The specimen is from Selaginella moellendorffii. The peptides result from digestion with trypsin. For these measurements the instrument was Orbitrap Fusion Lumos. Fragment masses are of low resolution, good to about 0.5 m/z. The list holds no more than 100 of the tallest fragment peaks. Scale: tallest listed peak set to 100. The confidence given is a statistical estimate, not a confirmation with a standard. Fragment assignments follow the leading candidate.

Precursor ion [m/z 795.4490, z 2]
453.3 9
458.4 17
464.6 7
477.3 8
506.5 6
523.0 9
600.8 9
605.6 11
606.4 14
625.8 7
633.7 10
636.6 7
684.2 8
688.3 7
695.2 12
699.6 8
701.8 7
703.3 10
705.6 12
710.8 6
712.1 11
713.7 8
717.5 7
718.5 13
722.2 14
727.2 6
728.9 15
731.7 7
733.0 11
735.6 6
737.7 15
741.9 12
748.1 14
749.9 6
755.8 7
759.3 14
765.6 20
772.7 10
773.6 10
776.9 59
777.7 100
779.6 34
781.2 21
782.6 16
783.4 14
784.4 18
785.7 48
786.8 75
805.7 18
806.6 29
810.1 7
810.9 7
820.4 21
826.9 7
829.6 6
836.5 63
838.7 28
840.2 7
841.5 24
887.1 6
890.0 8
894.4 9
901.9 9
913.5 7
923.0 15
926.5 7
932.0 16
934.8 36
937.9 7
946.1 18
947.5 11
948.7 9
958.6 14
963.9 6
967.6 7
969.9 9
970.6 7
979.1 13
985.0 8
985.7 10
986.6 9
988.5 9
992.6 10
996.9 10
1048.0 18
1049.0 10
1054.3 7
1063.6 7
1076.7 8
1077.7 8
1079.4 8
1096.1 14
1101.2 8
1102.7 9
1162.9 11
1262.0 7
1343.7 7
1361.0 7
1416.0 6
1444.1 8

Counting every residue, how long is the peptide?
14 amino acid residues.

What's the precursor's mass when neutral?
Multiplying (m/z − 1.00728) by 2 gives a neutral mass of 1588.883 Da.

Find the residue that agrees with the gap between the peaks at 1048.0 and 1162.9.
A residue mass of 115.0, that of aspartate (D), matches the observed gap of 114.9.

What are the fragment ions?
y4 = 458.4; y5 = 605.6; y12++ = 688.3; y6 = 718.5; y13++ = 731.7; b7 = 785.7; prec-H2O++ = 786.8; y7 = 805.7; y8 = 934.8; b9-H2O = 967.6; b9 = 985.7; y9 = 1048.0; y9 13C = 1049.0; y10 = 1162.9; y11 = 1262.0; b13 = 1416.0; y13-H2O = 1444.1

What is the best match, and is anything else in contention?
QSLVDLESLFGILR
Match confidence: 99%

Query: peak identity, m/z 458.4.
The peak at m/z 458.4 is the ion y4, which here means the last 4 residues (GILR), charge 1+.

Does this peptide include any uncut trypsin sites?
No.